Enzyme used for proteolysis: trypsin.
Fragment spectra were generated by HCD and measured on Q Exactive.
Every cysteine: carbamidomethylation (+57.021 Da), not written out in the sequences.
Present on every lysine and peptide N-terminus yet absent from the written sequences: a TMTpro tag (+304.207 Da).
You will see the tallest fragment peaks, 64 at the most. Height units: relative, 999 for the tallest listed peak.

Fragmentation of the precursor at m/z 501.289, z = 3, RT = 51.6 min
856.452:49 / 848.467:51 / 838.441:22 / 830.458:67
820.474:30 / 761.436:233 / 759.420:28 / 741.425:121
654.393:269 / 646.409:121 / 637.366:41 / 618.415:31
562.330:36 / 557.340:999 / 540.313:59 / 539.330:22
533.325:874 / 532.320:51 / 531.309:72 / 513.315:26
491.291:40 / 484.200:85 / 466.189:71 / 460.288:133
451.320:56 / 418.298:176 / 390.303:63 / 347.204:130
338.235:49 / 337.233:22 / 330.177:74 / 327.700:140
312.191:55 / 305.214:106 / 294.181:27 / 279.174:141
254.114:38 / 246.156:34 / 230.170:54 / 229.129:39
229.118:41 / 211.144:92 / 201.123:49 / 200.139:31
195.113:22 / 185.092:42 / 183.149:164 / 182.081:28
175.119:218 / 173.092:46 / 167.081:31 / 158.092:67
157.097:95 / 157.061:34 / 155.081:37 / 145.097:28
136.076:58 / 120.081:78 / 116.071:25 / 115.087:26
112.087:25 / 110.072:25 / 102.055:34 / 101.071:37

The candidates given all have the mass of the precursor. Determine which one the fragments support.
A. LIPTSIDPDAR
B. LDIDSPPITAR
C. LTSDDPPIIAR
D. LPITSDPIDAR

Answer B: LDIDSPPITAR.

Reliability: confident
Peaks accounted for:
ion	m/z
y1	175.119
y2	246.156
y3	347.204
y4	460.288
y5	557.340
y5++	279.174
y6	654.393
y6++	327.700
y7	741.425
y8	856.452
b1	418.298
b2	533.325
b3	646.409
b4	761.436
b5	848.467
y1-NH3	158.092
y2-NH3	229.129
y3-NH3	330.177
y5-H2O	539.330
y5-NH3	540.313
y6-NH3	637.366
y8-H2O	838.441
b5-H2O	830.458
a1	390.303
a3	618.415
a5	820.474
int. TA-CO	145.097
int. TA-H2O	155.081
int. SP-CO	157.097
int. SP-H2O	167.081
int. TA	173.092
int. PI-CO	183.149
int. SP	185.092
int. PP	195.113
int. DI-CO	201.123
int. PI	211.144
int. DI	229.118
int. PIT-H2O	294.181
int. PIT	312.191
imm R-NH3	112.087
intact tag	305.214